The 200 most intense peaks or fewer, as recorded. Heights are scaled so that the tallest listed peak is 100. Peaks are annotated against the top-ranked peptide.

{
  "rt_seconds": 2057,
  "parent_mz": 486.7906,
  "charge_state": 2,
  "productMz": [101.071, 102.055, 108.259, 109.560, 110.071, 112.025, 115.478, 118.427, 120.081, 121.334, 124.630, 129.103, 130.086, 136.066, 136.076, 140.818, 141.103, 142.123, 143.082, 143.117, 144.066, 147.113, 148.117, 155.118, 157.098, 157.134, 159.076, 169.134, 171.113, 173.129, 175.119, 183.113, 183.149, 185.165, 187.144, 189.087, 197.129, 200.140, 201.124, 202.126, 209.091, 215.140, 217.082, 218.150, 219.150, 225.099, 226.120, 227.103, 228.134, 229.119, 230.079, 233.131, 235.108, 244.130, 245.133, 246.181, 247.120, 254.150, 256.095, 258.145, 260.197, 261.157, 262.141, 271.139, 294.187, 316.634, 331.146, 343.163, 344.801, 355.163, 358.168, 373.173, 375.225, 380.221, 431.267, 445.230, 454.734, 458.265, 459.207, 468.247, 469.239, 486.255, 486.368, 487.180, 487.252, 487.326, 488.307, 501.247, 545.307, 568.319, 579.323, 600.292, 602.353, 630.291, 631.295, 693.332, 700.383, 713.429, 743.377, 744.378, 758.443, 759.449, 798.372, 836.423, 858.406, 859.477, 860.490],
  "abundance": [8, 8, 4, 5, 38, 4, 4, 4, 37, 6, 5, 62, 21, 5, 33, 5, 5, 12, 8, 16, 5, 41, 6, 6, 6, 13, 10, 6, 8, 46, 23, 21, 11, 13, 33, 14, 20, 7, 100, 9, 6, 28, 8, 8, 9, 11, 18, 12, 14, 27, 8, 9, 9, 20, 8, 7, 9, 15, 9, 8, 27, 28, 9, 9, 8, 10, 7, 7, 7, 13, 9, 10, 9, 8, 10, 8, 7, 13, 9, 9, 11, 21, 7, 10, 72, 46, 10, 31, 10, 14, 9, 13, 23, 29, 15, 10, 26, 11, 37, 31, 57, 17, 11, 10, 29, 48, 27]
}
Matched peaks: {"129.10": "y1-H2O", "130.09": "y1-NH3", "147.11": "y1", "148.12": "y1 iso1", "187.14": "a2", "197.13": "b2-H2O", "215.14": "b2", "254.15": "b3-H2O", "258.15": "int(TGV)", "260.20": "y2", "271.14": "int(GVN)", "343.16": "int(NLD)", "375.23": "y3", "468.25": "b5-NH3", "602.35": "y5", "758.44": "y7", "759.45": "y7 iso1"}
Candidate peptides:
1. ITGVNLDLK	very strong
Modified residues: none | Chemical formula: C43H77N11O14 | Precursor mass error: +1.5 ppm | Share of listed intensity explained: 22% | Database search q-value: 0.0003 | From protein: Chromatin structure-remodeling complex protein RSC3 (RSC3, Q06639) | Residues: 200-208 | Measured neutral mass: 971.567 Da | Residues the ladder does not order: I1-T2, G3-V4, N5-L6

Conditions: The specimen is from Saccharomyces cerevisiae. The study asks when and how the nonsense-mediated mRNA decay factors Upf1, Upf2 and Upf3 associate with ribosomes in yeast. FLAG-tagged wild-type and mutant Upf proteins were immunopurified with their bound ribosomes, and the input and immunopurified ribosome fractions were analysed by mass spectrometry. Biological triplicates of each strain were measured in technical triplicate. Conditions of this sample: method: Orbitrap Fusion Lumos, C-terminal FLAG tag dataset. The protease here was trypsin.